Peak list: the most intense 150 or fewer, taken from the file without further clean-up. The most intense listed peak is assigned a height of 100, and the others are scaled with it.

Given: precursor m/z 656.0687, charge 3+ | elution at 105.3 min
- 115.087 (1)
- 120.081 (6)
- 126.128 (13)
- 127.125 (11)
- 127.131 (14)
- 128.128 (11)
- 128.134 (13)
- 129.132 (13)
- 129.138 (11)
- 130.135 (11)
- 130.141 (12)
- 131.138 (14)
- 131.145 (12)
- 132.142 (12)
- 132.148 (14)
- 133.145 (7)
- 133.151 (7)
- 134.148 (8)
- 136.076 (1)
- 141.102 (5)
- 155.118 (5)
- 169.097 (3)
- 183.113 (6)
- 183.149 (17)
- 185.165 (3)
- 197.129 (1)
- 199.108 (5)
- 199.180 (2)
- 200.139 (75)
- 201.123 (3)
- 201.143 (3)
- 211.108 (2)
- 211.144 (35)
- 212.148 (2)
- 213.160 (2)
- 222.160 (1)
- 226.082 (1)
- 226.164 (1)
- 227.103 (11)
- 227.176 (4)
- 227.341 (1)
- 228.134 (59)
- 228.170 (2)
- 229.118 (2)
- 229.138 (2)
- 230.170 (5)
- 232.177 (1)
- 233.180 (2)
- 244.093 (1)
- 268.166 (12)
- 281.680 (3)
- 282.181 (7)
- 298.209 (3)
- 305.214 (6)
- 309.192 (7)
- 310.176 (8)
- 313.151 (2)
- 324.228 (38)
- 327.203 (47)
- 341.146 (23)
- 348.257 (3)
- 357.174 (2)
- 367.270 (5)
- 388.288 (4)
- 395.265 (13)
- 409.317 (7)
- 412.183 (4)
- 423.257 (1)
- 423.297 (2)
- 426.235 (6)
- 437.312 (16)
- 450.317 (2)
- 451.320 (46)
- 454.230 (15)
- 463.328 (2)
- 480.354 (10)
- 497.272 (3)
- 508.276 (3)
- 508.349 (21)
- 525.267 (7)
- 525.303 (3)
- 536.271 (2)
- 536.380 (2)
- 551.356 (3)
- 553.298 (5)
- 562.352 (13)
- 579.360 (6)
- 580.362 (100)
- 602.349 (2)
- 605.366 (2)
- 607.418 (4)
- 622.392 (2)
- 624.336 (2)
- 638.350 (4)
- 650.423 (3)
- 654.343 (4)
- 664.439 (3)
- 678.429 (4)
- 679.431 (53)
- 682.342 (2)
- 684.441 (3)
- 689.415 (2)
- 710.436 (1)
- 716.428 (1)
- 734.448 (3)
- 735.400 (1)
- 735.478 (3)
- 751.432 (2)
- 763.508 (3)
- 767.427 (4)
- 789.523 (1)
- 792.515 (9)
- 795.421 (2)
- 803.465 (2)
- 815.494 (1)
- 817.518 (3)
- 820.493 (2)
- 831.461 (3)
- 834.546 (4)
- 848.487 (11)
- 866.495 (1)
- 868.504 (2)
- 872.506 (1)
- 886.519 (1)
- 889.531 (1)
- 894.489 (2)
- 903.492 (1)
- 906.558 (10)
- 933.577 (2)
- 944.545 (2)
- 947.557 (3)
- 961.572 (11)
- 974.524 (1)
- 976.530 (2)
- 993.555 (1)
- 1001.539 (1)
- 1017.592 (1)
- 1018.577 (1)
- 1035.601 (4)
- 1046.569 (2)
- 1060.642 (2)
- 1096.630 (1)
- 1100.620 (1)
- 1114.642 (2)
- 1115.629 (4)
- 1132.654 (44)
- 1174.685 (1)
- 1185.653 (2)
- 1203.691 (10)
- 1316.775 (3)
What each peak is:
y2: 580.362
a2: 200.139
b2: 228.134
y3: 679.431
b3: 327.203
y1: 451.320
y7: 1132.654
PLL internal: 324.228
PL internal: 211.144
PEN internal: 341.146
PLLLA internal: 508.349
PL-CO internal: 183.149
PLLL internal: 437.312
PENL internal: 454.230
tag reporter: 132.148
tag reporter: 131.138
tag reporter: 127.131
tag reporter: 126.128
y2-H2O: 562.352
tag reporter: 129.132
LLAP internal: 395.265
tag reporter: 128.134
tag reporter: 131.145
tag reporter: 132.142
tag reporter: 130.141
tag reporter: 128.128
tag reporter: 127.125
tag reporter: 129.138
tag reporter: 130.135
PE internal: 227.103
y8: 1203.691
y5: 906.558
y4: 792.515
tag reporter: 134.148
b3-NH3: 310.176
tag reporter: 133.145
tag reporter: 133.151
b3-H2O: 309.192
LAP internal: 282.181
tag ion: 305.214
AP-CO internal: 141.102
PENLV internal: 553.298
PE-CO internal: 199.108
b8: 834.546
y6: 1035.601
y7-NH3: 1115.629
LL internal: 227.176
APEN internal: 412.183
y2-H2O^2+: 281.680
b7: 763.508
y9: 1316.775
VE-CO internal: 201.123
b6: 650.423
a2 isotope: 201.143
b8-NH3: 817.518
AP internal: 169.097
LV-CO internal: 185.165
LL-CO internal: 199.180
y7-H2O: 1114.642
b2-NH3: 211.108
b10: 1060.642
b2 isotope: 229.138
VE internal: 229.118
ENL internal: 357.174
PL internal isotope: 212.148
y8^2+: 602.349
LVPL internal: 423.297
PENLVE internal: 682.342
LV internal: 213.160
EN internal: 244.093
y5-NH3: 889.531
y6-H2O: 1017.592
VP internal: 197.129
y6-NH3: 1018.577
b11: 1174.685
y1^2+: 226.164
EN-H2O internal: 226.082
Matches:
1. NLVPLLLAPENLVEK(tmtpro), near certain, 99%
Intensity explained: 81%; Bond coverage: 11 of 14; Observed mass: 1965.184 Da

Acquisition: Sample source (organism): Rattus norvegicus. The sample: material: hippocampus; time: young adult (8 weeks old at start); tmt mix: ethanol gavage and water gavage rats; fraction: 7. The protein sample was treated with trypsin for digestion. The instrument in this experiment was Q Exactive HF.